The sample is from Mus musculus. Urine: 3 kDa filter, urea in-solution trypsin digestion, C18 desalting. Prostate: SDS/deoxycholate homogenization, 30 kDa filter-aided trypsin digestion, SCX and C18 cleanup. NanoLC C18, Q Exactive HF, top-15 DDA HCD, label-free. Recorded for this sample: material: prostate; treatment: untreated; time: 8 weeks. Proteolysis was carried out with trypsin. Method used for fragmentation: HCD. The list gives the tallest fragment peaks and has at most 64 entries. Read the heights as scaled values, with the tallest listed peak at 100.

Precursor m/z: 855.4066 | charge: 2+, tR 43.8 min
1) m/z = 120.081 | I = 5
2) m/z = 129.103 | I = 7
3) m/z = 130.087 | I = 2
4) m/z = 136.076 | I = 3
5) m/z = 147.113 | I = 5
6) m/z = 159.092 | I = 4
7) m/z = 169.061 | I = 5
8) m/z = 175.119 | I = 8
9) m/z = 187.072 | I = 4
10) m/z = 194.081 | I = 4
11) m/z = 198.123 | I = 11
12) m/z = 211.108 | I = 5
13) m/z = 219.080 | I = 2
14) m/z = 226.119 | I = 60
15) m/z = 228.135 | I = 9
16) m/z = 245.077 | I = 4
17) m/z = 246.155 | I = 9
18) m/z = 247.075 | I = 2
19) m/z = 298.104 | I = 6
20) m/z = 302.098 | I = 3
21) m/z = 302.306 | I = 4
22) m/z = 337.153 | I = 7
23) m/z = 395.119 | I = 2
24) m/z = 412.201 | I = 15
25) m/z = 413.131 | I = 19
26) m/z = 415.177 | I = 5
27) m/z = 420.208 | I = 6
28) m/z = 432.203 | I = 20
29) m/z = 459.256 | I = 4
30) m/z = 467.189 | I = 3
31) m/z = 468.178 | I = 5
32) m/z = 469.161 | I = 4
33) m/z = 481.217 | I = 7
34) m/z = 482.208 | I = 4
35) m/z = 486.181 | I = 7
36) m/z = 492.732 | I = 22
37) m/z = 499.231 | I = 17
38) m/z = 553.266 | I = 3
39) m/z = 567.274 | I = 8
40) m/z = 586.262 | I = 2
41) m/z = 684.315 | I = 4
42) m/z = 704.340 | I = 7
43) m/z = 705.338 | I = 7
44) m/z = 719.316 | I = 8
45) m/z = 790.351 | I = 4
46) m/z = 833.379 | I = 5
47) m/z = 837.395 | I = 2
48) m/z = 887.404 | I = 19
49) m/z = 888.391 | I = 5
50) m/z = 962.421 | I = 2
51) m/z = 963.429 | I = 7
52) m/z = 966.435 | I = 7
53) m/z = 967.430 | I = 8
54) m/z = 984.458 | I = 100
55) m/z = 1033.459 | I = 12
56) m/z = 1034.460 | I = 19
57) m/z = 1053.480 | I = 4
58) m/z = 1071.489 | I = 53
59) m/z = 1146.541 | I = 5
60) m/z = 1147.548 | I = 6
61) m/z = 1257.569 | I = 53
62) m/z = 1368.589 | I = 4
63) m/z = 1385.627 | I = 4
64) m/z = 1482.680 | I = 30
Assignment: VQPQWSPPAGTEPC[Carbamidomethyl]R
Reliability: 99%
Modified residues: carbamidomethylation on C14 | Chemical formula: C74H112N22O23S | Explained intensity: 67% | Bond coverage: 10 of 14 | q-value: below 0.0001 | From protein: Cysteine--tRNA ligase, cytoplasmic (Cars1, Q9ER72) | Location: 97-111 | Protein's organism: Mus musculus | Order taken from the database: V1-Q2, G10-E12, P13-C14
Assignments: 984.46 is y9+, 226.12 is int. QP, 1071.49 is y10+, 1257.57 is y11+, 1482.68 is y13+, 492.73 is y9++, 432.20 is y3+, 887.40 is y8+, 499.23 is int. PQWS, 412.20 is int. PQW, 198.12 is int. QP-CO, 228.14 is b2+, 175.12 is y1+, 719.32 is y6+, 967.43 is y9-NH3+, 211.11 is b2-NH3+, 415.18 is y3-NH3+, 790.35 is y7+, 1385.63 is y12+, 1053.48 is y10-H2O+, 159.09 is imm W, 684.32 is y12-H2O++, 1368.59 is y12-NH3+, 553.27 is int. PPAGTE
Probable second peptide in the scan: EGEDMIAEEHFGSEK (2+, m/z 854.36): 147.11 is y1+, 187.07 is b2+, 420.21 is y4+, 567.27 is y5+, 704.34 is y6+, 833.38 is y7+, 962.42 is y8+, 1033.46 is y9+, 1146.54 is y10+